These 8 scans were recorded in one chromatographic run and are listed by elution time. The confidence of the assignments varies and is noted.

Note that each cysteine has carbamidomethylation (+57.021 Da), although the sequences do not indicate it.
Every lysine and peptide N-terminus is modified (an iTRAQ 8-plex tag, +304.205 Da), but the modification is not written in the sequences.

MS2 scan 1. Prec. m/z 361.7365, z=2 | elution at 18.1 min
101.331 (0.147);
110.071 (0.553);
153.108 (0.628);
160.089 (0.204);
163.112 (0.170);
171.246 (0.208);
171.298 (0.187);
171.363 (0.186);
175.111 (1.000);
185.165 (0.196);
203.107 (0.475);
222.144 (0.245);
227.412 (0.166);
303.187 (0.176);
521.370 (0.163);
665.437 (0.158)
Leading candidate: no peptide assigned

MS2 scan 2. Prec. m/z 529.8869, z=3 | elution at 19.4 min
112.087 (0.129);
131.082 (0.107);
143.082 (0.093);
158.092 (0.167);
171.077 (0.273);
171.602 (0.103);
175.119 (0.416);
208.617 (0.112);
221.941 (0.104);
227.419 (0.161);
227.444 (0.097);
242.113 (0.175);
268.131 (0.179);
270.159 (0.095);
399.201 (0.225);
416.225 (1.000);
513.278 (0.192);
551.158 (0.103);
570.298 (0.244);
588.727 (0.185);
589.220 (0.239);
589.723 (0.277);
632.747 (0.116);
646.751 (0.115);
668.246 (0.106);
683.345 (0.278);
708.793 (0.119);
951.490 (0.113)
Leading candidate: none found

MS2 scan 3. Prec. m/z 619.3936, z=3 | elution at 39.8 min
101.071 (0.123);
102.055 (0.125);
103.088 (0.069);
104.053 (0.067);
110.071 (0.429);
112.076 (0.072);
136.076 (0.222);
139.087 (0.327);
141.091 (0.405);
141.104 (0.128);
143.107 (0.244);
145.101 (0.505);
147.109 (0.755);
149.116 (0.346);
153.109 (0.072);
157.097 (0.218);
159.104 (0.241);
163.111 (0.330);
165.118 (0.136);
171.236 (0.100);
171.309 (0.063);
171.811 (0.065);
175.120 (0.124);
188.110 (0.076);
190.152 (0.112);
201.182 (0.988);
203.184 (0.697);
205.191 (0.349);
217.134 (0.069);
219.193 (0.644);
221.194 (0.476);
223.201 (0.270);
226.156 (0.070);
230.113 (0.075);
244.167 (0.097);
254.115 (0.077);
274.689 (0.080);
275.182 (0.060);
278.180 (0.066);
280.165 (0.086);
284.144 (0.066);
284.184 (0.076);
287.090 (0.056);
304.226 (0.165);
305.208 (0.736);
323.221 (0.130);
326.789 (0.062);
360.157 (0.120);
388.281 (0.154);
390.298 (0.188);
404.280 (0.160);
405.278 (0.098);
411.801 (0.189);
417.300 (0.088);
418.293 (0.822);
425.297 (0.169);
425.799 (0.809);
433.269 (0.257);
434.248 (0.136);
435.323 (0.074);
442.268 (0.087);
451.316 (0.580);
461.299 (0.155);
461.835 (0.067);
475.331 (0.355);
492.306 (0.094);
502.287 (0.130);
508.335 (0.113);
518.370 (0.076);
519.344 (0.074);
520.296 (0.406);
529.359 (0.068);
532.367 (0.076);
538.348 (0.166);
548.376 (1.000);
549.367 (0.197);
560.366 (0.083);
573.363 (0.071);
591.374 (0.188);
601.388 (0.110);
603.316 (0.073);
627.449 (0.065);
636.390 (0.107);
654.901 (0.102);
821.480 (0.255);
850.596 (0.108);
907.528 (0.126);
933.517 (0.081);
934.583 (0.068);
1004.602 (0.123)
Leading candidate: IKVPFDPK, probability 0.30
Annotated peaks: 274.689 is y2^2+ | 360.157 is int(PFD) | 390.298 is a1 | 418.293 is b1 | 425.799 is b2^2+ | 451.316 is y1 | 475.331 is b3^2+ | 548.376 is y2 | 654.901 is b6^2+ | 850.596 is b2 | 907.528 is y5

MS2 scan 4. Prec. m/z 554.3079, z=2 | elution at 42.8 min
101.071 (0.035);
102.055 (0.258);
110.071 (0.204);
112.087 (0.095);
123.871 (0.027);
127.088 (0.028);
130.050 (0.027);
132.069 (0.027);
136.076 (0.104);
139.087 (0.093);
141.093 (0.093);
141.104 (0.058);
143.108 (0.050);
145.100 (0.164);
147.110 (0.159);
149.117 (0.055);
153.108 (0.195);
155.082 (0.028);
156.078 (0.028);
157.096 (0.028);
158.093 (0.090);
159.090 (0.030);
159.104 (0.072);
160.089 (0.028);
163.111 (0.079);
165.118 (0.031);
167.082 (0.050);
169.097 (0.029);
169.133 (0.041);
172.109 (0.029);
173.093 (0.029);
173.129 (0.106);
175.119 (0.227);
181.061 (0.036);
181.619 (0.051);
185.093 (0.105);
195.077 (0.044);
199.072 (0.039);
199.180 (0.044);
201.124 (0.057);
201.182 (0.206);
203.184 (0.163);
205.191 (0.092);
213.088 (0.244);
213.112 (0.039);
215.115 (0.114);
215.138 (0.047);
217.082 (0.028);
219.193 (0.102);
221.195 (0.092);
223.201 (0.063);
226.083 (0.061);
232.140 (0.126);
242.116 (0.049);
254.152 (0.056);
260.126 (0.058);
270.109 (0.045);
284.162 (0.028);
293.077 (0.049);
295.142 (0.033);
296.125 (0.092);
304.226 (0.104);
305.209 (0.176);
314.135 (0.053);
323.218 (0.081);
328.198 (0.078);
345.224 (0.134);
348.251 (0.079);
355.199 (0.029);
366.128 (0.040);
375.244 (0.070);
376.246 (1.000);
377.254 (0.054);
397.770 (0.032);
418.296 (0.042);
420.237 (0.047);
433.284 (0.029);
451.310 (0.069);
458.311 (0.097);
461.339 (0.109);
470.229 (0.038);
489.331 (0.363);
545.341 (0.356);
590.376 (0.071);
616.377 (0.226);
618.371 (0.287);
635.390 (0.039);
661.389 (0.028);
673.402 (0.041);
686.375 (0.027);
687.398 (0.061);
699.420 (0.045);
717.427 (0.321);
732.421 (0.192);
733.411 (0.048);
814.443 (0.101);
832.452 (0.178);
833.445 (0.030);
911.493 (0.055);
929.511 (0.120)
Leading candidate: no confident match

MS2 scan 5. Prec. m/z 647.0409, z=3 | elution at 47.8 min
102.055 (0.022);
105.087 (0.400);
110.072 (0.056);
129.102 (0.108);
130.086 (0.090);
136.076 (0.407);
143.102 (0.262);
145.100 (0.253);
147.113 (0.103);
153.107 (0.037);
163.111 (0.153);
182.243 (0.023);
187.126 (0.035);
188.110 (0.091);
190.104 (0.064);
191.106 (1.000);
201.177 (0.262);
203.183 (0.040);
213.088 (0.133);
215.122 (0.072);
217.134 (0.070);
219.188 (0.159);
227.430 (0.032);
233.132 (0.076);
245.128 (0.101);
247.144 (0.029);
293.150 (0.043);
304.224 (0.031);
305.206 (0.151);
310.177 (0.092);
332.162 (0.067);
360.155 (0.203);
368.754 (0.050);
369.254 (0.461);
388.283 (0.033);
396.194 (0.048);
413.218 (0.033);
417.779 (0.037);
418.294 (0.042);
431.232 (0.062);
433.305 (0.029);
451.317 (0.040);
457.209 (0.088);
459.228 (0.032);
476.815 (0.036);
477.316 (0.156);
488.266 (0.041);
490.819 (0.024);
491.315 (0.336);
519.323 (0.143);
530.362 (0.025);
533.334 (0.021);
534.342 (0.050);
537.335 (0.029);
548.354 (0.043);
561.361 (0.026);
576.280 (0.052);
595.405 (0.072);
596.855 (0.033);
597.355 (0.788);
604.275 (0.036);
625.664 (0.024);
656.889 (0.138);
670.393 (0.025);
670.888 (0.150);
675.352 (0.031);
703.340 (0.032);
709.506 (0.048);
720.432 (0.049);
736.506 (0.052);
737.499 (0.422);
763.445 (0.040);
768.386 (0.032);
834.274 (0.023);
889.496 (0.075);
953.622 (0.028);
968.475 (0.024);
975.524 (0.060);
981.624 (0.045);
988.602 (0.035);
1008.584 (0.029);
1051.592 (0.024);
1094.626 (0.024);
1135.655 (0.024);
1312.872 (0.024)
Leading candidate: no reliable match

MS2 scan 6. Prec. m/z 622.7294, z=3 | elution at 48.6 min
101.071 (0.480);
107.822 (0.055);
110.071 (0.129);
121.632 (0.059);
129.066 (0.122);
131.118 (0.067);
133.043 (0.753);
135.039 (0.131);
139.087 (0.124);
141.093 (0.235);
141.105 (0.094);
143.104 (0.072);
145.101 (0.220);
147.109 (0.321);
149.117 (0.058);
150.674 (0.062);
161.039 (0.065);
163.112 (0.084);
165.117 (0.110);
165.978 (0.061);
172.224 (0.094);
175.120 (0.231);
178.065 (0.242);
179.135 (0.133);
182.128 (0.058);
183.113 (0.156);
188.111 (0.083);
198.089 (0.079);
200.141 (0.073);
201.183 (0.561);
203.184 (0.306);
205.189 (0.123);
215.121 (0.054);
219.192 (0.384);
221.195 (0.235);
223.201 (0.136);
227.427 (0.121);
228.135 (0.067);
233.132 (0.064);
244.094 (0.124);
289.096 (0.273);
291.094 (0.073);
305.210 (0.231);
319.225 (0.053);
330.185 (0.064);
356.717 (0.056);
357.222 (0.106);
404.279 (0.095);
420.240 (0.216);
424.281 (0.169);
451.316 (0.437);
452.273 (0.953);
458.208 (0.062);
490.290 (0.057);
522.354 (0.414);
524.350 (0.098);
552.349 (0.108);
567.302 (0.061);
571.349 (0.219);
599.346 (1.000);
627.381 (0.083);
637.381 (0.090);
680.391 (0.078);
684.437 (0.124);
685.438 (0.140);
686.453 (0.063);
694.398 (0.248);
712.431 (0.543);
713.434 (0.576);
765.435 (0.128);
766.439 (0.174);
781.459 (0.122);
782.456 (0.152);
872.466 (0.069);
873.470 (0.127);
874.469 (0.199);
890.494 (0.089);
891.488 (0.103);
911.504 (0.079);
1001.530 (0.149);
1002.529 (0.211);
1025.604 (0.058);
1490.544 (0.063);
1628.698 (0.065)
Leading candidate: none found

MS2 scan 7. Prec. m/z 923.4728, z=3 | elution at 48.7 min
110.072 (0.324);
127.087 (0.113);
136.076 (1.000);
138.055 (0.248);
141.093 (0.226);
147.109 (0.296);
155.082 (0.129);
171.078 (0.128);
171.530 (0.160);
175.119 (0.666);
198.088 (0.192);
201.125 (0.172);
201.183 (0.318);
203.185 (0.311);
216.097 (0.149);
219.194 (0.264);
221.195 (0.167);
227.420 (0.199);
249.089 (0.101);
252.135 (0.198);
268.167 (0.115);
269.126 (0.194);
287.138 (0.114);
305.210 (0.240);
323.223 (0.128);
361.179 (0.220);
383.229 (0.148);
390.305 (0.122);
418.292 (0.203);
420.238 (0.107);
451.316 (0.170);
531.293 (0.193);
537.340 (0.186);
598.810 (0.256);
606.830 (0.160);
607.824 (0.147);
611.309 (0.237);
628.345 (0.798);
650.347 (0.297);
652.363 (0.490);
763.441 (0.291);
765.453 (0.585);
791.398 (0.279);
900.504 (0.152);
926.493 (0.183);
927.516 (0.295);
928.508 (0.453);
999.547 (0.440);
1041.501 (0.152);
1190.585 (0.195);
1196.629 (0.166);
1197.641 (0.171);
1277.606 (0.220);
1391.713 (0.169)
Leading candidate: unknown

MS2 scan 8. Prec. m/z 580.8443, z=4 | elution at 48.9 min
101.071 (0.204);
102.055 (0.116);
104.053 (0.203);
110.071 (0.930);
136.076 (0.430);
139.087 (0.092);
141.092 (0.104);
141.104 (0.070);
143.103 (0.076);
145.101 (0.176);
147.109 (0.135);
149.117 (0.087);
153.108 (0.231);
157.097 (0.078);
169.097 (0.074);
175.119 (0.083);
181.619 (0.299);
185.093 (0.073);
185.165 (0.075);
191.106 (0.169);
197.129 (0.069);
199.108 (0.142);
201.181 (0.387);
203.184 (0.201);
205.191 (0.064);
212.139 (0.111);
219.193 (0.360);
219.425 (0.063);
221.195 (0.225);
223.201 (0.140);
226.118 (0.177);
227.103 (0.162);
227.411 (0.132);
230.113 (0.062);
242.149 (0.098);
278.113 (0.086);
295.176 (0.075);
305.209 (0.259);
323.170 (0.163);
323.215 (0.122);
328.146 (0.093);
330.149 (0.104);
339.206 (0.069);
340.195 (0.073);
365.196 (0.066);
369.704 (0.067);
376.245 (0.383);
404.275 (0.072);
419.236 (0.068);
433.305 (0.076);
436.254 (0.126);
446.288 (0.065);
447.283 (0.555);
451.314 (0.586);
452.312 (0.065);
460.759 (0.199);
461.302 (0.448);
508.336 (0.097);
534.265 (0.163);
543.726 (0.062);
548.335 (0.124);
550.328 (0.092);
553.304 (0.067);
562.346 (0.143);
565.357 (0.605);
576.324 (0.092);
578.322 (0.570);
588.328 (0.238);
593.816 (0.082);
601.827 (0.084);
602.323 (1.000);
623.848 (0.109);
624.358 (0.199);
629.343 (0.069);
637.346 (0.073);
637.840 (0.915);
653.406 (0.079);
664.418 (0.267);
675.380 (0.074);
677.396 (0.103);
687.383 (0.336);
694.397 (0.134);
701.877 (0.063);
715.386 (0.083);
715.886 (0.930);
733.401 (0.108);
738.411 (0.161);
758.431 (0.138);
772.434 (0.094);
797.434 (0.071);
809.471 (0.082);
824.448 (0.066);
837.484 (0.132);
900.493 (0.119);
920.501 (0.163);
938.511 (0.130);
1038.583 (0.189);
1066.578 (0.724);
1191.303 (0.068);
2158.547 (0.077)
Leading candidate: unknown

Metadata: Organism(s): Capra hircus. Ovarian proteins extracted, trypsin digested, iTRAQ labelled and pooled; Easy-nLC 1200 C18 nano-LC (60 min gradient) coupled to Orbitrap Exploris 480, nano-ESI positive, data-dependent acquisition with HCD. Recorded for this sample: strain: Anhui white goat; material: ovary; itraq mix: prepubertal and pubertal ovaries. The peptides come from proteins digested with trypsin.